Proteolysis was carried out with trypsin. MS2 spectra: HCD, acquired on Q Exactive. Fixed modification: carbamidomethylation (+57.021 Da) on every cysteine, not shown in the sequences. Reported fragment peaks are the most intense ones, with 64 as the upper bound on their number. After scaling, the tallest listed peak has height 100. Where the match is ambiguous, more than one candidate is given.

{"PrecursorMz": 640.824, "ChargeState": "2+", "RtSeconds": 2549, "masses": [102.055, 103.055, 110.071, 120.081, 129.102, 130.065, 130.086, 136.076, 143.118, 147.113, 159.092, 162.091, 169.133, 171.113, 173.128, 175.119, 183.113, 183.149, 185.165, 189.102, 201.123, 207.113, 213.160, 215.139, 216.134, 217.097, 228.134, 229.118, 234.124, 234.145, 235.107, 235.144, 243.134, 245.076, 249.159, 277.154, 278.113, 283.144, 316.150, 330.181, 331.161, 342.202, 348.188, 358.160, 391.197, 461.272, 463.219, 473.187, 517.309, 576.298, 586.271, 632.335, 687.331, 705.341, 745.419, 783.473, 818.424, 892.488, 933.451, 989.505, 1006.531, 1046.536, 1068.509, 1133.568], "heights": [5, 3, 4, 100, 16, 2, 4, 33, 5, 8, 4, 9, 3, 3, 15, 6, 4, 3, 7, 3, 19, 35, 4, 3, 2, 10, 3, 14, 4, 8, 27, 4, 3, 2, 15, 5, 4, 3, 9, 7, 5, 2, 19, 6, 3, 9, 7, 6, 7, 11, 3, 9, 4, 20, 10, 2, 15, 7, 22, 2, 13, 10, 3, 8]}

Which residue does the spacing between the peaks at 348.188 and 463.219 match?
The interval measures 115.031 and matches aspartate (D), residue mass 115.027.

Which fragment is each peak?
102.06 imm. E | 120.08 imm. F | 129.10 y1-H2O | 130.09 y1-NH3 | 147.11 y1 | 173.13 int. SL-CO | 183.11 int. SL-H2O | 201.12 int. SL | 207.11 a2 | 215.14 int. IE-CO | 216.13 y2-H2O | 217.10 b2-H2O | 228.13 int. IN | 229.12 int. LD | 234.15 y2 | 235.11 b2 | 243.13 int. IE | 245.08 int. ED | 316.15 int. SLD | 330.18 b3-H2O | 331.16 y3-NH3 | 342.20 int. LDI | 348.19 b3 | 358.16 int. DIE | 461.27 y4 | 463.22 b4 | 473.19 int. DIED | 576.30 b5 | 687.33 b6-H2O | 705.34 b6 | 818.42 y7 | 933.45 b8 | 1046.54 y9 | 1133.57 y10

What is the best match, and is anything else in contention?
{"FSLDIEDINSK": 0.99}

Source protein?
Uncharacterized protein (Cthe_1101, A3DEF4, Acetivibrio thermocellus), residues 32 to 42.

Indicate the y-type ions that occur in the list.
y1, y2, y4, y7, y9 and y10.

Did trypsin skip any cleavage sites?
The peptide contains none.

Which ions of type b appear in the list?
b2, b3, b4, b5, b6 and b8.